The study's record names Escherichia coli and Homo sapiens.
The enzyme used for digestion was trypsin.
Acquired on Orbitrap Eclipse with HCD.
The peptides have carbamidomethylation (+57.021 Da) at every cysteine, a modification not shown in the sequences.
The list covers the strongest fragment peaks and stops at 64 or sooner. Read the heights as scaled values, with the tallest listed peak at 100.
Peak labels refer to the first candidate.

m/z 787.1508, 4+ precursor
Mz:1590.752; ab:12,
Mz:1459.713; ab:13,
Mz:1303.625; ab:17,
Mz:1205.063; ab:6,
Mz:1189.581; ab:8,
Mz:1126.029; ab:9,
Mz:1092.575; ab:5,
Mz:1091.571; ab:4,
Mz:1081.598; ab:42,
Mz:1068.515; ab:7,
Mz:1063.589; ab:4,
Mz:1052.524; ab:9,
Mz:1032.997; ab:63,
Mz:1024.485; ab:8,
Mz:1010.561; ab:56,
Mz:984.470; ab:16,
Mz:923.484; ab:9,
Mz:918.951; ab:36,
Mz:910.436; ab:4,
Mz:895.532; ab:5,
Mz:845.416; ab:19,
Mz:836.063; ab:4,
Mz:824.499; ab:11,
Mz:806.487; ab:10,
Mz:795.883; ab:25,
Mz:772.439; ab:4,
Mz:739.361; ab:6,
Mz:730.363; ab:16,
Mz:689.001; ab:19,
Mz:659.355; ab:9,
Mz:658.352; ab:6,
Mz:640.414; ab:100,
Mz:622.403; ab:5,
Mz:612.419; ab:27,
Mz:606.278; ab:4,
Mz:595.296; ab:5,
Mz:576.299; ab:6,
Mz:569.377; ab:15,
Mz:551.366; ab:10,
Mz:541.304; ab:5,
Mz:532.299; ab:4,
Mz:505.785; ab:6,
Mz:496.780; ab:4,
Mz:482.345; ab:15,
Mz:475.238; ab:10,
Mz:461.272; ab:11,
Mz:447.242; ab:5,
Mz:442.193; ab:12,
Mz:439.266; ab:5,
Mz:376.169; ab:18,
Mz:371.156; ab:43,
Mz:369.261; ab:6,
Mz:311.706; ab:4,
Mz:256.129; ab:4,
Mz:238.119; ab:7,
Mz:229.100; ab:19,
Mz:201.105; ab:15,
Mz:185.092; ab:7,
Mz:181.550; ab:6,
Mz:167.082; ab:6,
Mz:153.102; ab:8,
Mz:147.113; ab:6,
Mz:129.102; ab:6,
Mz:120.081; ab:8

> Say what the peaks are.
- 640.414: b6
- 1032.997: y17(2+)
- 1010.561: b10
- 371.156: int PSAD
- 1081.598: b11
- 918.951: y15(2+)
- 612.419: a6
- 795.883: y13(2+)
- 689.001: y17(3+)
- 229.100: int PM
- 845.416: y14(2+)
- 376.169: int PMF
- 1303.625: y10
- 730.363: y12(2+)
- 984.470: y16(2+)
- 569.377: b5
- 201.105: int PM-CO
- 482.345: b4
- 1459.713: y12
- 442.193: int PSADA
- 1590.752: y13
- 461.272: y4
- 824.499: b8
- 475.238: int PMFV
- 551.366: b5-H2O
- 806.487: b8-H2O
- 1126.029: y19(2+)
- 923.484: y7
- 1052.524: y8
- 120.081: b2-NH3(2+)
- 1024.485: y17-NH3(2+)
- 1189.581: y9
- 238.119: int SAP-H2O
- 1068.515: y18(2+)
- 185.092: int PS
- 576.299: y5
- 739.361: y6
- 369.261: b3
- 1205.063: y21(2+)
- 505.785: b10(2+)
- 129.102: y1-H2O
- 147.113: y1
- 167.082: int PS-H2O
- 622.403: b6-H2O
- 895.532: b9
- 541.304: b11(2+)
- 595.296: y9(2+)
- 439.266: b9-H2O(2+)
- 496.780: b10-H2O(2+)
- 836.063: y22(3+)
- 256.129: int SAP
- 532.299: b11-H2O(2+)
- 1063.589: b11-H2O
- 311.706: b6-H2O(2+)
- 606.278: int PMFVM
- 910.436: y15-NH3(2+)

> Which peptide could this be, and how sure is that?
RVIISAPSADAPMFVMGVNHEK[+56.0262]YDNSLK [fairly high, 90%]

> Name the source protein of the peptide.
Glyceraldehyde-3-phosphate dehydrogenase (GAPDH, P04406, Homo sapiens), residues 118 to 145.

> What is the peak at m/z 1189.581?
m/z: 1189.581 | Ion: y9 | Description: the last 9 residues (HEKYDNSLK), charge 1+

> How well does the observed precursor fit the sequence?
A theoretical m/z of 787.1507 puts the error at +0.1 ppm.